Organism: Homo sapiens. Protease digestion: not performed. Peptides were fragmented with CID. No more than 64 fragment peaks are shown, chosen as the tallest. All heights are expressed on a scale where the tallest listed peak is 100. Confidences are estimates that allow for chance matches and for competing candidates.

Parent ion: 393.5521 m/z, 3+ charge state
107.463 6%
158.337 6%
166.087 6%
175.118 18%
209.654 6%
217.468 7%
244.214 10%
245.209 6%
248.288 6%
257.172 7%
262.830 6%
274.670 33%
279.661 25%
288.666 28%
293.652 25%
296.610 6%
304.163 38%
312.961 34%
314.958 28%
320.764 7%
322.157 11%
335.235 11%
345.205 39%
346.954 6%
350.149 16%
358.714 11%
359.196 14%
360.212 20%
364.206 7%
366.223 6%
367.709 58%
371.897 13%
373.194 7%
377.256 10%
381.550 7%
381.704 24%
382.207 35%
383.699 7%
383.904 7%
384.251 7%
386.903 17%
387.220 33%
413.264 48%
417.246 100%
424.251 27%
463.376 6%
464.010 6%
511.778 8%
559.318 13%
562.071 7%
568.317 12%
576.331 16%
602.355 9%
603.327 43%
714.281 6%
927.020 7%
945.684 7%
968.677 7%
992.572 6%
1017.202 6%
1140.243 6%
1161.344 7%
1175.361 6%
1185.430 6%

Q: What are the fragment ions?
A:
y1: 175.118
y2: 304.163
y3: 417.246
y4: 603.327
y5++: 383.699
b4: 413.264
b5: 576.331
b5++: 288.666
b6++: 381.704
y4-NH3++: 293.652
b5-H2O++: 279.661
b6-NH3++: 373.194
a3: 257.172

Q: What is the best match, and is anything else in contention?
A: GRAKYWLER (0.99)

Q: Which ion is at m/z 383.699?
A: The annotation at m/z 383.699 is y5++, which stands for the last 5 residues (YWLER), charge 2+.